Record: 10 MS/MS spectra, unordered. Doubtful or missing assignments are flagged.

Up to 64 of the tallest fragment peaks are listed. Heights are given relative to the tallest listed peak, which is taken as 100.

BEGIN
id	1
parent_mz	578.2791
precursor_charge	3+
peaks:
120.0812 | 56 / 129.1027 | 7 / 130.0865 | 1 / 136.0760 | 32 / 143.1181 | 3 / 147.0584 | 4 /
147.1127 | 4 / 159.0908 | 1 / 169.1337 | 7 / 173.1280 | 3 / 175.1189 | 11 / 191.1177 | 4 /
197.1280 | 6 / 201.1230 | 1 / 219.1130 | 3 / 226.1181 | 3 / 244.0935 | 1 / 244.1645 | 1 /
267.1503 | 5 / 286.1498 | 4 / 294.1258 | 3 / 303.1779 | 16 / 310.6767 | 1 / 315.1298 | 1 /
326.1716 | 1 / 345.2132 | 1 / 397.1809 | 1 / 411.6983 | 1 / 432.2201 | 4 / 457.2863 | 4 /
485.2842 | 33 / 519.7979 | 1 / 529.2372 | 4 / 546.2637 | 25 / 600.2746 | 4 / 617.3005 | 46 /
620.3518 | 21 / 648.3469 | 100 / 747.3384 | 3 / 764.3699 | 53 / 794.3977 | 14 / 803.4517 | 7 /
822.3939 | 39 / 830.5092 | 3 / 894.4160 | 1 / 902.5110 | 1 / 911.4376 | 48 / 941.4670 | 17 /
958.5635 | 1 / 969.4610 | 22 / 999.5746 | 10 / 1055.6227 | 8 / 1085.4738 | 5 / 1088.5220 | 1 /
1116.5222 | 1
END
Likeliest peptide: unassigned

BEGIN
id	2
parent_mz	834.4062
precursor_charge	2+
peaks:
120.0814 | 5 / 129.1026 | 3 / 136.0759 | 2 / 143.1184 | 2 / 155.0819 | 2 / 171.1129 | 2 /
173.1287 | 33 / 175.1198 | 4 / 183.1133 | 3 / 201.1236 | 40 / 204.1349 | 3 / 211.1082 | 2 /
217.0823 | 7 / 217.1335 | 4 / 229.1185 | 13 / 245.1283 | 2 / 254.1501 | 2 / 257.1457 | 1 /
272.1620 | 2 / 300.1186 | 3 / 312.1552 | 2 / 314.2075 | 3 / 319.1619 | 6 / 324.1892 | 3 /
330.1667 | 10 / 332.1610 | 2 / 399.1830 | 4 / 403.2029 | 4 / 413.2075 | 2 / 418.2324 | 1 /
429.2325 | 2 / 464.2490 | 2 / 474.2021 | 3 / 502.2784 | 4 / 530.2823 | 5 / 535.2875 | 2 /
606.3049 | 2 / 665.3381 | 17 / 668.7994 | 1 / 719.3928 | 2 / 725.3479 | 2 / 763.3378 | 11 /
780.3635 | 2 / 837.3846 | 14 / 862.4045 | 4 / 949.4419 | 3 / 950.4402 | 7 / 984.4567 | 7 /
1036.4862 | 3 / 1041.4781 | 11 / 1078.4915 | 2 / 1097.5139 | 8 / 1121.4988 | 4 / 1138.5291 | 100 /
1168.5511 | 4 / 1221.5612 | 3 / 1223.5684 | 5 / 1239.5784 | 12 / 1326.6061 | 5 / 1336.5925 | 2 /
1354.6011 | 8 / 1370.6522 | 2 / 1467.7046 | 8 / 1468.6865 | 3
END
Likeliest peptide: TVIDTPGFGDYVNNR - 0.99
Explained peaks: y1 (175.1198) | y3 (403.2029) | y4 (502.2784) | y5 (665.3381) | y6 (780.3635) | y7 (837.3846) | y8 (984.4567) | y9 (1041.4781) | y10 (1138.5291) | y11 (1239.5784) | y12 (1354.6011) | y13 (1467.7046) | b2 (201.1236) | b3 (314.2075) | b4 (429.2325) | b5 (530.2823) | y6-NH3 (763.3378) | y10-NH3 (1121.4988) | y11-H2O (1221.5612) | y12-H2O (1336.5925) | y12-H2O++ (668.7994) | y13-H2O++ (725.3479) | b2-H2O (183.1133) | a2 (173.1287) | internal PG (155.0819) | internal DT (217.0823) | internal ID (229.1185) | internal IDT-H2O (312.1552) | internal IDT (330.1667) | internal PGFGD (474.2021) | imm F (120.0814) | imm Y (136.0759)

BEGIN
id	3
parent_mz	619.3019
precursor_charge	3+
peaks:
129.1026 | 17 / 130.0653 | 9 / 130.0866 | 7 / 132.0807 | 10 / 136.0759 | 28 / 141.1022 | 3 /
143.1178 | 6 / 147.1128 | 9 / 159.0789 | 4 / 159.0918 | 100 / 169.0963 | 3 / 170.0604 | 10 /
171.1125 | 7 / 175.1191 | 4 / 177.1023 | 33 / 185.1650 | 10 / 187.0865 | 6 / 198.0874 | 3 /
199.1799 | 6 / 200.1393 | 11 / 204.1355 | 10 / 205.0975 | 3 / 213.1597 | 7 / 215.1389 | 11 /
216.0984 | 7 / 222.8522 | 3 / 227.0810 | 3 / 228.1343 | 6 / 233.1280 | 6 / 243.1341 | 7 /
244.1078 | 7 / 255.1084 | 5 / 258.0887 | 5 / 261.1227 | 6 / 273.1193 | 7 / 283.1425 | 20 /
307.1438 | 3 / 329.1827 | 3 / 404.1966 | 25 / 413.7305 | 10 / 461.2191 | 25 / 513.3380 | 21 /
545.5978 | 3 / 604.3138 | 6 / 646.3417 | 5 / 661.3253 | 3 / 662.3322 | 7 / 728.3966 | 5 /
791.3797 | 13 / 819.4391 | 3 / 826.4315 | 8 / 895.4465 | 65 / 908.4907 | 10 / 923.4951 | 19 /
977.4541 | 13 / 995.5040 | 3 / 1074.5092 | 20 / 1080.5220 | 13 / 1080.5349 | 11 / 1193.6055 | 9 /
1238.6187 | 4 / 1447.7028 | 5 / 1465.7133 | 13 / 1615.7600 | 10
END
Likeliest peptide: GFWGTNLGQPH(cam)SLPC(cam)K - 0.75 / something unlisted - 0.25
Explained peaks: y1 (147.1128) | y2 (307.1438) | y3 (404.1966) | y5 (604.3138) | y7 (895.4465) | y9 (1080.5220) | y10 (1193.6055) | y13 (1465.7133) | b2 (205.0975) | y1-H2O (129.1026) | y1-NH3 (130.0866) | y13-H2O (1447.7028) | b2-H2O (187.0865) | a2 (177.1023) | internal LG-CO (143.1178) | internal LG (171.1125) | internal TN-H2O (198.0874) | internal NL-CO (200.1393) | internal TN (216.0984) | internal NL (228.1343) | internal WG (244.1078) | internal GTN-H2O (255.1084) | internal PC(cam) (258.0887) | internal GTN (273.1193) | internal GQP (283.1425) | internal TNL (329.1827) | imm W (159.0918)

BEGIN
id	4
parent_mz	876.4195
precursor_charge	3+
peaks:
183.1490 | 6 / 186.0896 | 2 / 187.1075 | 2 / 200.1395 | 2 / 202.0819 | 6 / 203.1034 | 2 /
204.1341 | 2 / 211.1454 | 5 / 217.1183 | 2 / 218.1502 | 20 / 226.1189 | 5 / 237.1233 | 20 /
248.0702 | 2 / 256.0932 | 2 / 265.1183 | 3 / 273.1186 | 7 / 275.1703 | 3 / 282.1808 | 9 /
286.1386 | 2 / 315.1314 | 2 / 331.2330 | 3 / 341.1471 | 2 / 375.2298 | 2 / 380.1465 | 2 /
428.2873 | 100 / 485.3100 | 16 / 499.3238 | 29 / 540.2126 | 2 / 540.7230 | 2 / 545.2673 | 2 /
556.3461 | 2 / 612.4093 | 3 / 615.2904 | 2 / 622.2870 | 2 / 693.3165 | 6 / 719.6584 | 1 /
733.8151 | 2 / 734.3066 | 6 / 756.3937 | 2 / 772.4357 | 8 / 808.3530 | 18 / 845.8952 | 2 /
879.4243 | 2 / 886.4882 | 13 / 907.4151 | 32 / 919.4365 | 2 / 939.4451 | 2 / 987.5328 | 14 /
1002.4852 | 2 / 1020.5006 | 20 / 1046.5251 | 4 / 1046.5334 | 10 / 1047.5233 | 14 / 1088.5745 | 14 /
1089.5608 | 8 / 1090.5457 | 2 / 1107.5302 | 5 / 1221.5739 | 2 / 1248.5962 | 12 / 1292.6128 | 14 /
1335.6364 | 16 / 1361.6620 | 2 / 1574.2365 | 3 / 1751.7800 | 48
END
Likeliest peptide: TYDGK(cam)ADVISNASC(cam)TTNC(cam)LAPLAK - 0.65 / something unlisted - 0.35
Explained peaks: y2 (218.1502) | y3 (331.2330) | y4 (428.2873) | y5 (499.3238) | y6 (612.4093) | y7 (772.4357) | y8 (886.4882) | y9 (987.5328) | y10 (1088.5745) | y11 (1248.5962) | y12 (1335.6364) | b2 (265.1183) | b3 (380.1465) | b5 (622.2870) | b6 (693.3165) | b7 (808.3530) | b8 (907.4151) | b9 (1020.5006) | b10 (1107.5302) | b11 (1221.5739) | b12 (1292.6128) | y2-H2O (200.1395) | b9-H2O (1002.4852) | b10-H2O++ (545.2673) | a2 (237.1233) | a8 (879.4243) | internal PL-CO (183.1490) | internal SN (202.0819) | internal TT (203.1034) | internal PL (211.1454) | internal SC(cam) (248.0702) | internal SNA (273.1186) | internal LAP (282.1808) | internal ADV (286.1386)

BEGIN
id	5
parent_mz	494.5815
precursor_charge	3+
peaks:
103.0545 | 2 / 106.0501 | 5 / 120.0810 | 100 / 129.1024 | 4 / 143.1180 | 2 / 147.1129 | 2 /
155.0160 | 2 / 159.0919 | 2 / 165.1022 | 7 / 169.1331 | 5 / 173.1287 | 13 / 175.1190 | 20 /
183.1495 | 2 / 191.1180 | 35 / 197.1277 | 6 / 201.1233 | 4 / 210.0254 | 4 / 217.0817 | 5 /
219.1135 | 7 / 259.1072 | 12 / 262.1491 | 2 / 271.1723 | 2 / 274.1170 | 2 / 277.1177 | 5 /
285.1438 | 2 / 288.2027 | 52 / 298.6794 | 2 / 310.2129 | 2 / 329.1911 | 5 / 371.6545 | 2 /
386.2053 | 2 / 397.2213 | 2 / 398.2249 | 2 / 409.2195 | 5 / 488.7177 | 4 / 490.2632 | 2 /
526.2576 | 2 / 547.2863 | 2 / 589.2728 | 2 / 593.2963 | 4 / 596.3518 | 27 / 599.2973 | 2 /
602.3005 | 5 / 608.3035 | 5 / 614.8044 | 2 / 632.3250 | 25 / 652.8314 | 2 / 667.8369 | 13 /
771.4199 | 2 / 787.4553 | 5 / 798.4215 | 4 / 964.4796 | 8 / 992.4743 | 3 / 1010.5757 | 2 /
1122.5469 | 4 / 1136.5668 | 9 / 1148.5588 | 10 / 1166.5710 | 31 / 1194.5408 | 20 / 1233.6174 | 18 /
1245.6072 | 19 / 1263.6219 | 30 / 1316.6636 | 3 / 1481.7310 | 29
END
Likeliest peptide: FAPPLVISESDLR, carrying a calcium ion in place of two protons (+37.947 Da) at an undetermined site - 0.90
Explained peaks: y1 (175.1190) | y2 (288.2027) | y4 (490.2632) | y10 (1166.5710) | y11 (1263.6219) | y11++ (632.3250) | y12++ (667.8369) | b2 (219.1135) | b9 (992.4743) | b11 (1194.5408) | y2-NH3 (271.1723) | y3-NH3 (386.2053) | y9-H2O++ (526.2576) | y10-H2O (1148.5588) | y11-H2O (1245.6072) | y12-H2O (1316.6636) | a2 (191.1180) | a9 (964.4796) | p (1481.7310) | internal IS-CO (173.1287) | internal IS (201.1233) | internal PLV (310.2129) | imm F (120.0810)

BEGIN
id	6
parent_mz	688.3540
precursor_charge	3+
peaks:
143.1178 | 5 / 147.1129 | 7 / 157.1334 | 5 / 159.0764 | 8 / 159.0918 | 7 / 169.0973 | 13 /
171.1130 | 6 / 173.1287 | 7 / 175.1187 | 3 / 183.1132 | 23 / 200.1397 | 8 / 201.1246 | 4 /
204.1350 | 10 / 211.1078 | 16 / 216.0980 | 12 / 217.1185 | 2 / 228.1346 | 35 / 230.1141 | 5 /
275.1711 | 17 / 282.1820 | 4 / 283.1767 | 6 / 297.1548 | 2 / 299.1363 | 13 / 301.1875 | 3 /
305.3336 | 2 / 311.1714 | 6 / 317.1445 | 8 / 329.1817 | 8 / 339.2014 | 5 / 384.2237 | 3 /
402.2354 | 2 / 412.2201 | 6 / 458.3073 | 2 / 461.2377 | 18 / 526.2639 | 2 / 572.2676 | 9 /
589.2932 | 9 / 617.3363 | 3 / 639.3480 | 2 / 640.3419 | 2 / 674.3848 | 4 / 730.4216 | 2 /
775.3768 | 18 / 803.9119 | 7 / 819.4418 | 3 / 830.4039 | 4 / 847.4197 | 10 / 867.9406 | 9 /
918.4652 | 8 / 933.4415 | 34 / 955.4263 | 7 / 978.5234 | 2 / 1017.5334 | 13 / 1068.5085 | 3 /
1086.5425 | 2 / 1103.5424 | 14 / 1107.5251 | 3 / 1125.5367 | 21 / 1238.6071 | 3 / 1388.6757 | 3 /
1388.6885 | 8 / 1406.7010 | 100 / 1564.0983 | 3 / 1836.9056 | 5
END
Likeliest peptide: unidentified

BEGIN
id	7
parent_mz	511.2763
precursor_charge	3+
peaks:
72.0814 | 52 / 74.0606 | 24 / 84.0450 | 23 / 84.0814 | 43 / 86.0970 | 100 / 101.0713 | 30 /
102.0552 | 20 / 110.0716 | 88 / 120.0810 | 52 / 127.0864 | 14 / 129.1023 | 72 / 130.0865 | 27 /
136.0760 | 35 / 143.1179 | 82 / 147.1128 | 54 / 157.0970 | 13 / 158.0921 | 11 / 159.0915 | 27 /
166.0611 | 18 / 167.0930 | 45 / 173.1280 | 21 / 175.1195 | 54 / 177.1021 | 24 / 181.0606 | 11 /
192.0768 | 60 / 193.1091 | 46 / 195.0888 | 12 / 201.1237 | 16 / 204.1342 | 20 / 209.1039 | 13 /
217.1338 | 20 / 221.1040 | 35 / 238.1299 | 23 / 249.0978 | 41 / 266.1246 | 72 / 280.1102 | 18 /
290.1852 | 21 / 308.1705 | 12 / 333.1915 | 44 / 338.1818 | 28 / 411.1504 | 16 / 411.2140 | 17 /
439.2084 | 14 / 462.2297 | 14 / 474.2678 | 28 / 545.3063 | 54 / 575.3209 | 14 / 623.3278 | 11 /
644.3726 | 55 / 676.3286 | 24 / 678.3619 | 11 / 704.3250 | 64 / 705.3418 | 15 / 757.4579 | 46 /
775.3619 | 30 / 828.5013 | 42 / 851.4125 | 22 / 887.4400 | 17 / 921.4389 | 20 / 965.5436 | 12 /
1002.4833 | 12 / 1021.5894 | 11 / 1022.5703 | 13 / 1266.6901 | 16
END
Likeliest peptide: (cam)-AHPFGHALVAGIER - 0.60 / AH(cam)PFGHALVAGIER - 0.10 / something unlisted - 0.30
Explained peaks, assuming the first: y1 (175.1195) | y4 (474.2678) | y5 (545.3063) | y6 (644.3726) | y7 (757.4579) | y8 (828.5013) | y9 (965.5436) | y10 (1022.5703) | y12 (1266.6901) | b2 (266.1246) | b6 (704.3250) | b7 (775.3619) | y1-NH3 (158.0921) | a1 (101.0713) | a2 (238.1299) | a6 (676.3286) | internal GH-CO (167.0930) | internal GH (195.0888) | internal HA (209.1039) | internal HPFG (439.2084) | internal PFGHAL (623.3278) | imm V (72.0814) | imm E-H2O (84.0450) | imm L/I (86.0970) | imm E (102.0552) | imm H (110.0716) | imm F (120.0810)

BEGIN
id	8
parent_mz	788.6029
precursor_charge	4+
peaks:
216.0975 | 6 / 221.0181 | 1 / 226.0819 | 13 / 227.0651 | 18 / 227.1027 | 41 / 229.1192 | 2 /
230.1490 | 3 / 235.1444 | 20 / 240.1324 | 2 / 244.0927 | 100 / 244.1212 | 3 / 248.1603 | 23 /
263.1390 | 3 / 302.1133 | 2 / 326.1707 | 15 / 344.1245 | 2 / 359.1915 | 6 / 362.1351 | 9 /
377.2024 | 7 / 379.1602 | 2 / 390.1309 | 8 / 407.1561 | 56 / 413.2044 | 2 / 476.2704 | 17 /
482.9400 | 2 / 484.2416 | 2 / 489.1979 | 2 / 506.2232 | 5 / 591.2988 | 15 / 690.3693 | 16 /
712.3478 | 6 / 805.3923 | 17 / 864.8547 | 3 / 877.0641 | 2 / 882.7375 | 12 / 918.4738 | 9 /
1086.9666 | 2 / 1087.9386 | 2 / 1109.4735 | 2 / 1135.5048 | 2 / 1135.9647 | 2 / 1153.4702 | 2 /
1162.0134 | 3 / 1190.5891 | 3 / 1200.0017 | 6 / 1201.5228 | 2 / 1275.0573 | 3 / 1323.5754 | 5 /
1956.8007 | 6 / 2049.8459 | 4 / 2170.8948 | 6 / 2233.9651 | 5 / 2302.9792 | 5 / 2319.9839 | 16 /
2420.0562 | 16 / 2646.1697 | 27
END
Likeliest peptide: DQYVPEVSALDFTQNSESGQLDVDVETK and a calcium ion in place of two protons (+37.947 Da), position not fixed by the fragments - 0.90
Explained peaks: y2 (248.1603) | y3 (377.2024) | y4 (476.2704) | y5 (591.2988) | y6 (690.3693) | y7 (805.3923) | y8 (918.4738) | y11 (1190.5891) | y18 (2049.8459) | y20 (2233.9651) | y22 (2420.0562) | y23++ (1275.0573) | y24 (2646.1697) | y24++ (1323.5754) | b2 (244.0927) | b3 (407.1561) | b4 (506.2232) | y2-H2O (230.1490) | y3-H2O (359.1915) | y21-H2O (2302.9792) | y22-H2O++ (1201.5228) | b2-H2O (226.0819) | b2-NH3 (227.0651) | b3-NH3 (390.1309) | b4-NH3 (489.1979) | a2 (216.0975) | a3 (379.1602) | internal PE (227.1027) | internal EV (229.1192) | internal YV-CO (235.1444) | internal YV (263.1390) | internal VPE (326.1707) | internal PEVS (413.2044) | internal PEVSA (484.2416)

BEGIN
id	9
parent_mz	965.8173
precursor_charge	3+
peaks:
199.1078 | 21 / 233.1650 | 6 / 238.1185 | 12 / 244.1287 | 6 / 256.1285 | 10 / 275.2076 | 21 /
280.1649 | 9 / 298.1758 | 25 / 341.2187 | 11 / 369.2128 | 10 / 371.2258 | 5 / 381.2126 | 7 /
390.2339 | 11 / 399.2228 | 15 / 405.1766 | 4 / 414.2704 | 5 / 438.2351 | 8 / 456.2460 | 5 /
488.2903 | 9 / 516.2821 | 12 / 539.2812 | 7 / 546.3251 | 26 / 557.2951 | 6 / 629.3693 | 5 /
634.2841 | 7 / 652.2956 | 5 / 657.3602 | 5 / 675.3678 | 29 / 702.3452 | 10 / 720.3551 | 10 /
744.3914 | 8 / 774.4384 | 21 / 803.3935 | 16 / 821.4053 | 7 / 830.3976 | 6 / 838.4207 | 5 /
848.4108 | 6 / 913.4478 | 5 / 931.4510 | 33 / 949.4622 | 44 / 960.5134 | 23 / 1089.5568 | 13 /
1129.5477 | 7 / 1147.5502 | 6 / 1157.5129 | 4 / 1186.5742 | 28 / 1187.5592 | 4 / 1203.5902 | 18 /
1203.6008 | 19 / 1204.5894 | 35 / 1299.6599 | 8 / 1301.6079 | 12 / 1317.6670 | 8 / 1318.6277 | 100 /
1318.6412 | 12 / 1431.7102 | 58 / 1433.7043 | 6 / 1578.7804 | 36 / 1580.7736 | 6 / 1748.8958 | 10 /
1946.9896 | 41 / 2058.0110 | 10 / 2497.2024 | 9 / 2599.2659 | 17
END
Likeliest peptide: TPVTGTYTQPTGLFIN(deam)NEWVEGVDKK - 0.70 / TPVTGTYTQPTGLFINN(deam)EWVEGVDKK - 0.25
Explained peaks, assuming the first: y2 (275.2076) | y3 (390.2339) | y5 (546.3251) | y6 (675.3678) | y7 (774.4384) | y8 (960.5134) | y9 (1089.5568) | y10 (1203.6008) | y11 (1318.6277) | y12 (1431.7102) | y13 (1578.7804) | y15 (1748.8958) | y17 (1946.9896) | y22 (2497.2024) | b2 (199.1078) | b3 (298.1758) | b4 (399.2228) | b5 (456.2460) | b6 (557.2951) | b7 (720.3551) | b8 (821.4053) | b9 (949.4622) | b12 (1204.5894) | b13 (1317.6670) | y6-H2O (657.3602) | y11-NH3 (1301.6079) | y18-NH3 (2058.0110) | b3-H2O (280.1649) | b4-H2O (381.2126) | b5-H2O (438.2351) | b6-H2O (539.2812) | b7-H2O (702.3452) | b8-H2O (803.3935) | b9-H2O (931.4510) | b11-H2O (1129.5477) | b12-H2O (1186.5742) | b12-NH3 (1187.5592) | a4 (371.2258) | internal PTG-H2O (238.1185) | internal DK (244.1287) | internal PTG (256.1285) | internal PTGL (369.2128) | internal PTGLF (516.2821) | internal PTGLFI (629.3693)

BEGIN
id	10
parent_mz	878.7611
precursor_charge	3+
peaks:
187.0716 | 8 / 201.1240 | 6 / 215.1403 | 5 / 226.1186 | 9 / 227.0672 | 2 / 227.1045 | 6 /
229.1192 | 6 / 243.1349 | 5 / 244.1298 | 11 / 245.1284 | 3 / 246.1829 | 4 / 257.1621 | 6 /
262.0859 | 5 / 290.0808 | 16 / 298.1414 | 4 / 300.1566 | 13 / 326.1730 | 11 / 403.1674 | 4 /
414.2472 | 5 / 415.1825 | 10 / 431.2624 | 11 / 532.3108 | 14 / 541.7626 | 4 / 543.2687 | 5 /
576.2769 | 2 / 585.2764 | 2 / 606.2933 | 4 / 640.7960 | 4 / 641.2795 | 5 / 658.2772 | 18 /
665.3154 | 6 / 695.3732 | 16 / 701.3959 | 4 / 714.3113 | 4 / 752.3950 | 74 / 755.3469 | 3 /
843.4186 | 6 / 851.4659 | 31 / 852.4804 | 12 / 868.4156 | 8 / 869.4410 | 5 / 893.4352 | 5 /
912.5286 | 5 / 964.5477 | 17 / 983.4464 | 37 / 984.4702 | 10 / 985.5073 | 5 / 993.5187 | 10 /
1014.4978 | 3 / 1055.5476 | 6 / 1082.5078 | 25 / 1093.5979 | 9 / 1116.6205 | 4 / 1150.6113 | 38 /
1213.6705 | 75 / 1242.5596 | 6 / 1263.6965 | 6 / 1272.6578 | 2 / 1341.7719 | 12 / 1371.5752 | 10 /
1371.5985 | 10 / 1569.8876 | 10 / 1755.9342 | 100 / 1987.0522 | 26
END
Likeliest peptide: (cam)-AKGDNDPLDVC(cam)EIGELVGYTGQVK - 0.55 / AK(cam)GDNDPLDVC(cam)EIGELVGYTGQVK - 0.15 / something unlisted - 0.30
Explained peaks, assuming the first: y2 (246.1829) | y4 (431.2624) | y5 (532.3108) | y6 (695.3732) | y7 (752.3950) | y8 (851.4659) | y9 (964.5477) | y10 (1093.5979) | y11 (1150.6113) | y12 (1263.6965) | b2 (257.1621) | b6 (658.2772) | b8 (868.4156) | b9 (983.4464) | b10 (1082.5078) | b10++ (541.7626) | b11 (1242.5596) | b12 (1371.5752) | internal GE (187.0716) | internal LD-CO (201.1240) | internal EI-CO (215.1403) | internal LD (229.1192) | internal EI (243.1349) | internal C(cam)E-CO (262.0859) | internal C(cam)E (290.0808) | internal EIG (300.1566) | internal DPL (326.1730) | internal C(cam)EI (403.1674) | internal PLDVC(cam)E (714.3113)

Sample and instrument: organism=Verticillium dahliae JR2. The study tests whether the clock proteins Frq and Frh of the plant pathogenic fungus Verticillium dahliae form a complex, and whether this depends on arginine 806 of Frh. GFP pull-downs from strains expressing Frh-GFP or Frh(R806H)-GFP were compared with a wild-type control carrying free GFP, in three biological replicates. The proteins had been digested by trypsin. The instrument used was Q Exactive HF. Multiply charged fragments may be listed at their singly charged m/z, since the data were charge-deconvoluted.